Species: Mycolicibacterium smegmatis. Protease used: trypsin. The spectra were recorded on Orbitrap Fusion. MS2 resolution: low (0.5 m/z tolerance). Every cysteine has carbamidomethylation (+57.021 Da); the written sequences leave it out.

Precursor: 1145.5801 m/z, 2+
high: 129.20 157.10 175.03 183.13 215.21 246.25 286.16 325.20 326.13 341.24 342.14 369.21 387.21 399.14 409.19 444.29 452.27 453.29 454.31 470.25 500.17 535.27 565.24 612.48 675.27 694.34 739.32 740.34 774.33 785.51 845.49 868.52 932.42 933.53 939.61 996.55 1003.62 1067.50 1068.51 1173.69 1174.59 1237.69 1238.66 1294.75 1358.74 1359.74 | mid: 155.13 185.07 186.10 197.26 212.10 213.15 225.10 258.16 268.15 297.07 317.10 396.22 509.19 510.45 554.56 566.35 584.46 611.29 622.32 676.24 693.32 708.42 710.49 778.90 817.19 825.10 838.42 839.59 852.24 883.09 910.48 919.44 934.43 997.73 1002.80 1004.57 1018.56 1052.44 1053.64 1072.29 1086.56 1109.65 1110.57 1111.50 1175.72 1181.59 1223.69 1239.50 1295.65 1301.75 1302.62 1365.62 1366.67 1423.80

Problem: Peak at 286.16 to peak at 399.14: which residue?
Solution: Gap: 112.98 | Match: leucine or isoleucine (L/I) | Residue mass: 113.08

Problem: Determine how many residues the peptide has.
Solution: Number of residues: 24.

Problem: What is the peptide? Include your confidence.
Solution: GVEITTGPLGQGLASAVGM[Oxidation]AM[Oxidation]AAR - firm

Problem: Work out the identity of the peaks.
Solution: y1 = 175.03 | y2 = 246.25 | y3 = 317.10 | y5 = 535.27 | y7 = 739.32 | y8 = 838.42 | y10 = 996.55 | y11 = 1067.50 | y13 = 1237.69 | y14 = 1365.62 | y18^2 = 845.49 | b2 = 157.10 | b3 = 286.16 | b4 = 399.14 | b5 = 500.17 | b9 = 868.52 | b13 = 1223.69 | b14 = 1294.75 | b3-18 = 268.15 | a2 = 129.20 | a3 = 258.16 | y7 13C = 740.34 | y10 13C = 997.73 | y11 13C = 1068.51 | y13 13C = 1238.66 | b14 13C = 1295.65 | y14 13C = 1366.67

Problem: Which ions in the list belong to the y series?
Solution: y1, y2, y3, y5, y7, y8, y10, y11, y13, y14 and y18.

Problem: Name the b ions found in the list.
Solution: b2, b3, b4, b5, b9, b13 and b14.